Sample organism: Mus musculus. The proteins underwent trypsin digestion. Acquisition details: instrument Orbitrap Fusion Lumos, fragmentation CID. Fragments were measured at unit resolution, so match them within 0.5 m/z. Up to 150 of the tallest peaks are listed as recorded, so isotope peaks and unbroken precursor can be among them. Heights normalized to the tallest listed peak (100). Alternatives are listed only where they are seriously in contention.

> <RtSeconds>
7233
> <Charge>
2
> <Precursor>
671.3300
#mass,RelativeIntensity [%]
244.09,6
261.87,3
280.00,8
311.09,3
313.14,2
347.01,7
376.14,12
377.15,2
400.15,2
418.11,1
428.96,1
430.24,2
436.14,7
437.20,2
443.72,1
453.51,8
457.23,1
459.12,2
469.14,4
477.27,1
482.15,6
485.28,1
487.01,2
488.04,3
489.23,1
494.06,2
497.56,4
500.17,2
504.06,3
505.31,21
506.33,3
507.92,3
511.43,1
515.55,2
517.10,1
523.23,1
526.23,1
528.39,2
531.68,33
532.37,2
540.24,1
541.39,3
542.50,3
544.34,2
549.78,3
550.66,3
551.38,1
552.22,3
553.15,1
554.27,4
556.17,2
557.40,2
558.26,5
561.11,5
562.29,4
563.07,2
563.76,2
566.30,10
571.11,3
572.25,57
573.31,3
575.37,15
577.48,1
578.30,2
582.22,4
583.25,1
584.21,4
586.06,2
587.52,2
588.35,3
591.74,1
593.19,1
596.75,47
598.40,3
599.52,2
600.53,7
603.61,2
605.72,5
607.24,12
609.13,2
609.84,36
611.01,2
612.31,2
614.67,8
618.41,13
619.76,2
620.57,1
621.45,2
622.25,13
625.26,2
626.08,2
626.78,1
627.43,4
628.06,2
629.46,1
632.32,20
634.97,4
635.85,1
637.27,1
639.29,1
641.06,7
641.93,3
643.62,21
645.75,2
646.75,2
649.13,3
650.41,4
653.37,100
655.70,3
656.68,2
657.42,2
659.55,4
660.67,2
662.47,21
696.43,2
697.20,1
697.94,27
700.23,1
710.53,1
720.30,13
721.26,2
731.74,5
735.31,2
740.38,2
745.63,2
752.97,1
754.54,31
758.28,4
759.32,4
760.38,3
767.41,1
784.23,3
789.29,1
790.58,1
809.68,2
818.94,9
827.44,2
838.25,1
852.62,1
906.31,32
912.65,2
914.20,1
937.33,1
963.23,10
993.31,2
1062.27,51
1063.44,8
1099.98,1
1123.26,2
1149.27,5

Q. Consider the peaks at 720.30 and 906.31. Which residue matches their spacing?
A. They sit 186.01 apart, and that matches tryptophan (W) (residue mass 186.08).

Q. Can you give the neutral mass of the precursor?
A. 1340.645 Da, calculated as (m/z − 1.00728) × 2.

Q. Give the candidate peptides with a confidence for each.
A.
  (+229.16)-DDFLWGVSSS (confident)

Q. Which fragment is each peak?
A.
mz,ion
280.00,y3
436.14,y5
437.20,y5 iso1
607.24,b3
622.25,y6
662.47,prec-H2O++
720.30,b4
721.26,b4 iso1
735.31,y7
906.31,b5
963.23,b6